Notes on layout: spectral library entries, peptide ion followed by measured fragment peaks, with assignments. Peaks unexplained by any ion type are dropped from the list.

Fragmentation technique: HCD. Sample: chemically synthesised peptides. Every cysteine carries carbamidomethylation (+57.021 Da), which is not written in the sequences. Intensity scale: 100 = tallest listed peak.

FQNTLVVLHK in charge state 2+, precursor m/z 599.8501
110.071;14 [Imm-H]
120.081;100 [Imm-F]
129.102;5 [y1-H2O]
130.086;4 [y1-NH3]
147.113;11 [y1]
216.098;6 [int. NT]
243.108;4 [int. QN]
248.137;4 [a2]
251.150;8 [int. LH]
259.107;26 [b2-NH3]
266.161;14 [y2-H2O]
276.134;57 [b2]
284.171;36 [y2]
329.182;6 [int. NTL]
350.219;4 [int. VLH]
373.151;3 [b3-NH3]
390.175;7 [b3]
397.256;23 [y3]
428.249;9 [int. NTLV]
453.277;2 [y8-H2O^2+]
473.214;4 [b4-H2O]
491.224;4 [b4]
496.324;26 [y4]
517.312;12 [y9-H2O^2+]
517.805;15 [y9-NH3^2+]
526.318;3 [y9^2+]
586.296;2 [b5-H2O]
591.339;5 [precursor-NH3^2+]
595.391;25 [y5]
708.476;20 [y6]
809.524;19 [y7]
905.560;9 [y8-H2O]
906.544;12 [y8-NH3]
923.565;73 [y8]
1034.600;9 [y9-NH3]
Est. probability: 0.99

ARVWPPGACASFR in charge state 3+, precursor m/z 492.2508
120.080;13 [Imm-F]
257.148;9 [b4^2+]
305.676;50 [b5^2+]
320.647;24 [y5^2+]
354.204;9 [b6^2+]
356.164;11 [y6^2+]
382.714;30 [b7^2+]
409.220;28 [y3]
418.232;48 [b8^2+]
433.203;13 [y8^2+]
480.253;64 [y4]
481.728;100 [y9^2+]
498.250;12 [b9^2+]
513.292;88 [b4]
640.284;58 [y5]
711.325;13 [y6]
764.421;30 [b7]
768.347;48 [y7]
835.458;27 [b8]
865.404;59 [y8]
Est. probability: 0.99